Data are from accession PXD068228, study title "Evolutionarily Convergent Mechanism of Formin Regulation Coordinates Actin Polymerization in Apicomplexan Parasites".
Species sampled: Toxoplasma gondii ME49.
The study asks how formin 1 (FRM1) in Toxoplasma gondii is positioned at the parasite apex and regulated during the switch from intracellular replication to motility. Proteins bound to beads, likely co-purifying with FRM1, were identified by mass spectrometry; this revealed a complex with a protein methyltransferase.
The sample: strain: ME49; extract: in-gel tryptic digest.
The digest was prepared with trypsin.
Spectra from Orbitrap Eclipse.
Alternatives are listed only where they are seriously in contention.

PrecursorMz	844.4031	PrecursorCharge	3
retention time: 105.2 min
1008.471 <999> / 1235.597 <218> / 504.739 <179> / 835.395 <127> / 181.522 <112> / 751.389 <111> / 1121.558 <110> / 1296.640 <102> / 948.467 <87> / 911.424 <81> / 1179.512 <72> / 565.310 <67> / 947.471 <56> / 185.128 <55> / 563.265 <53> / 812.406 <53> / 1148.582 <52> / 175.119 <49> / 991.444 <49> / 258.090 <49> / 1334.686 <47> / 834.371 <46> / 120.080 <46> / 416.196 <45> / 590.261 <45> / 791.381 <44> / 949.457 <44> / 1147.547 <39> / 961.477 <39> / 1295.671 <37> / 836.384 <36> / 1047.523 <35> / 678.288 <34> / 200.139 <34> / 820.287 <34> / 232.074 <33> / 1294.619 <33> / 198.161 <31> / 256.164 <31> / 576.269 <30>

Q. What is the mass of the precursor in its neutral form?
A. That works out to 2530.187 Da: (m/z − 1.00728) × 3.

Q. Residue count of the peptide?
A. A total of 22 residues.

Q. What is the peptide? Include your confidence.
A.
1. LAAC[+57.0215]FLDSM[+15.9949]ATVNLPC[+57.0215]WGYGIR: almost certain, 99%

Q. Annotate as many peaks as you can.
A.
120.08 immonium F
175.12 y1
185.13 b2
232.07 AC[+57.0215] internal
256.16 b3
258.09 PC[+57.0215] internal
416.20 b4
504.74 y8++
563.27 b5
565.31 y5
751.39 y6
791.38 b7
911.42 y7
991.44 y8-NH3
1008.47 y8
1121.56 y9
1179.51 b11-H2O
1235.60 y10

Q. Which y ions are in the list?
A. y1, y5, y6, y7, y8, y9 and y10.

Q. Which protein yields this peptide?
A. Alpha-1,4 glucan phosphorylase (TGME49_310670, S8EYF4), residues 182 to 203.

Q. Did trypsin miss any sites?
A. There are none.

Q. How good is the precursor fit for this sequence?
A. By calculation the m/z is 844.4008, which means an error of +2.7 ppm.